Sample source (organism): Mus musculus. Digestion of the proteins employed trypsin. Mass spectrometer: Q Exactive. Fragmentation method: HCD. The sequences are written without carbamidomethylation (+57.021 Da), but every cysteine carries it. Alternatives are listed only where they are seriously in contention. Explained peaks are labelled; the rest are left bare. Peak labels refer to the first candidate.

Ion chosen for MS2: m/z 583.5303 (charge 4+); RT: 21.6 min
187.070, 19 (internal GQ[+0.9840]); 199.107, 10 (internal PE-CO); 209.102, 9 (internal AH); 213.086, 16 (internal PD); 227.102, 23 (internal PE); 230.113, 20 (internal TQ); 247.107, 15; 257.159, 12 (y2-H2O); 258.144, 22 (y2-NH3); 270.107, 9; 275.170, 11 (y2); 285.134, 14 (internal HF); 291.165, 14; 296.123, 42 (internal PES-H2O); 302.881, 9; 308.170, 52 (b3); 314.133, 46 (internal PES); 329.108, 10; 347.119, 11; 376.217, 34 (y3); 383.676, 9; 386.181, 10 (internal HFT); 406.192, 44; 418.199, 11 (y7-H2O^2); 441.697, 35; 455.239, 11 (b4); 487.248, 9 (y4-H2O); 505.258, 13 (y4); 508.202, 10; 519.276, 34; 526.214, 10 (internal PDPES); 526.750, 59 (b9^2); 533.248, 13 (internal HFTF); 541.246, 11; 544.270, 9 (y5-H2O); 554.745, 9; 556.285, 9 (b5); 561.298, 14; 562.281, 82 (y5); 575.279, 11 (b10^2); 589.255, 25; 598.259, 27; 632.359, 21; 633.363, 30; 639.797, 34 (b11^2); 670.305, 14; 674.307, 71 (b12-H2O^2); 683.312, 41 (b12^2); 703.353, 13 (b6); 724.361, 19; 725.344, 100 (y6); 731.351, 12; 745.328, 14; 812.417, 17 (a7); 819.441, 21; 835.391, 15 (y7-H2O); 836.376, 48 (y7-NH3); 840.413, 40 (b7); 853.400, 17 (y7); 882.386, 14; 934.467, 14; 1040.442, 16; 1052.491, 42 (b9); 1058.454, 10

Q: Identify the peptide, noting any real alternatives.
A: VAHFTFHPDPESLQYGQ[+0.9840]TQK
Probability: 98%
Close rivals: none in contention

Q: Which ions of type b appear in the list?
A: b3, b4, b5, b6, b7, b9, b10, b11 and b12.

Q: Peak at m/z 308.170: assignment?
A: m/z: 308.170 | Ion: b3 | Description: the first 3 residues (VAH), charge 1+

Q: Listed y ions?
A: y2, y3, y4, y5, y6 and y7.

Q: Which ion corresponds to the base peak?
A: The signal at m/z 725.344 is annotated y6: the last 6 residues (YGQTQK), charge 1+.